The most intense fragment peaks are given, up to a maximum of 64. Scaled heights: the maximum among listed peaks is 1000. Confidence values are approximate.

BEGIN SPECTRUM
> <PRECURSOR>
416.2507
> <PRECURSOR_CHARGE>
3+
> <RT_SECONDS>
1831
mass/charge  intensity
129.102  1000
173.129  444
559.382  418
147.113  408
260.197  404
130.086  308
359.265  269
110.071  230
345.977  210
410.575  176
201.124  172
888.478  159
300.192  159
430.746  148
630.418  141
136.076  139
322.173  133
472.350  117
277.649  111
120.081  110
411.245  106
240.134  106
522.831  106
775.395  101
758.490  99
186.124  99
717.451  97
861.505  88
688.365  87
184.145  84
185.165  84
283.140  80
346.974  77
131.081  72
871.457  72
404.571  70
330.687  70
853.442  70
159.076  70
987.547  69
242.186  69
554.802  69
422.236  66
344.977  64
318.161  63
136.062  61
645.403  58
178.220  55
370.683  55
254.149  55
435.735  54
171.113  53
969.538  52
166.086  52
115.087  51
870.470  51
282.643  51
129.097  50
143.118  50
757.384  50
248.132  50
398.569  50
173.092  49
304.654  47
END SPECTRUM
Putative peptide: KEKGSSASLVLK
Conf.: 0.99
Modifications: none
Calculated monoisotopic mass: 1245.7293 Da
Backbone bonds with an ion: 8 of 11
Source protein: Solute carrier family 25 member 3 (SLC25A3, Q00325)
Residues whose order the peaks leave open: K1-K3, G4-S5
Fragment ions: 129.10 = y1-H2O, 130.09 = y1-NH3, 147.11 = y1, 240.13 = b2-H2O, 242.19 = y2-H2O, 260.20 = y2, 300.19 = int. SLV, 359.27 = y3, 410.58 = precursor-NH3+++, 435.74 = b9-H2O++, 472.35 = y4, 559.38 = y5, 630.42 = y6, 688.37 = b7, 717.45 = y7, 757.38 = b8-H2O, 775.40 = b8, 861.51 = y9, 870.47 = b9-H2O, 871.46 = b9-NH3, 888.48 = b9, 969.54 = b10-H2O, 987.55 = b10

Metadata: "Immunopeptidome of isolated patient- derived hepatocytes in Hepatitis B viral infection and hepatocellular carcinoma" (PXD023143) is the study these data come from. The sample analysed here came from Homo sapiens. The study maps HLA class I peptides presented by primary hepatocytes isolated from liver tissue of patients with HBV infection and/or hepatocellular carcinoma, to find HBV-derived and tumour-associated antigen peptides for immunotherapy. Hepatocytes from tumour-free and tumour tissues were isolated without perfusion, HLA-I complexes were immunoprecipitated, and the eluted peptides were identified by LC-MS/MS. Sample conditions: extract: HLA-I bound peptides (immunoprecipitation). Enzyme: none (no digestion step). Measured on Orbitrap Fusion Lumos (HCD).